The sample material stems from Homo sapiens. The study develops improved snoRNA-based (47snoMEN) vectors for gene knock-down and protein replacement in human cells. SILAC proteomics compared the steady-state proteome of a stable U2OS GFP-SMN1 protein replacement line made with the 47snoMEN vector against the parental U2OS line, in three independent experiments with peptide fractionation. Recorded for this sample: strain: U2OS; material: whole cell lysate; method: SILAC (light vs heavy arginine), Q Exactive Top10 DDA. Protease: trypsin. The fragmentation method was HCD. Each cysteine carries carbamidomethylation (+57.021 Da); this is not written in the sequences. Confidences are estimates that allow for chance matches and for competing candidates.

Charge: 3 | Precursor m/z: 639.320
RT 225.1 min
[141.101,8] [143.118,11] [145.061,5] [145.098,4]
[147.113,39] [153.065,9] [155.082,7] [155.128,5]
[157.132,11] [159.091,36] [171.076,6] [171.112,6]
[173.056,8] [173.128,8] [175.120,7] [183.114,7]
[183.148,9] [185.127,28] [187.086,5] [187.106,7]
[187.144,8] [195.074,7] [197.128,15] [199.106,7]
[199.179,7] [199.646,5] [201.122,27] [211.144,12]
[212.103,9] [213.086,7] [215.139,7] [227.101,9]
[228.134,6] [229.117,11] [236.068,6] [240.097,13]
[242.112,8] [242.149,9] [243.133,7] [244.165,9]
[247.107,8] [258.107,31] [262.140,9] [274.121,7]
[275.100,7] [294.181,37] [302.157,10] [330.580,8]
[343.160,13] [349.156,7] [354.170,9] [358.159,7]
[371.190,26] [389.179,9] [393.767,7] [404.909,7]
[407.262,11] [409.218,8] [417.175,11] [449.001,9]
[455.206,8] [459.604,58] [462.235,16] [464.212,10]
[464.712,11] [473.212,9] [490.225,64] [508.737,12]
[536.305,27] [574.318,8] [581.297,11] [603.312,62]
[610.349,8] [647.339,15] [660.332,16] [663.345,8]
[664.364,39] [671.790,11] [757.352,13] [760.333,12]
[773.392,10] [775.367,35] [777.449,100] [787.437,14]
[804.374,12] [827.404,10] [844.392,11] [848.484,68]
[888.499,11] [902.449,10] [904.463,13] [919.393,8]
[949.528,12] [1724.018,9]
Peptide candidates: {"(+42.01)-MSSTFIGNSTAIQELFK": 0.99}
Calculated monoisotopic mass: 1914.9397 Da
From protein: Tubulin beta-3 chain (TUBB3, Q13509)
Neutral mass: 1914.938 Da
Peak annotations: 147.113 [y1], 294.181 [y2], 371.190 [IQE internal], 407.262 [y3], 536.305 [y4], 647.339 [y5-NH3], 664.364 [y5], 777.449 [y6], 848.484 [y7], 949.528 [y8]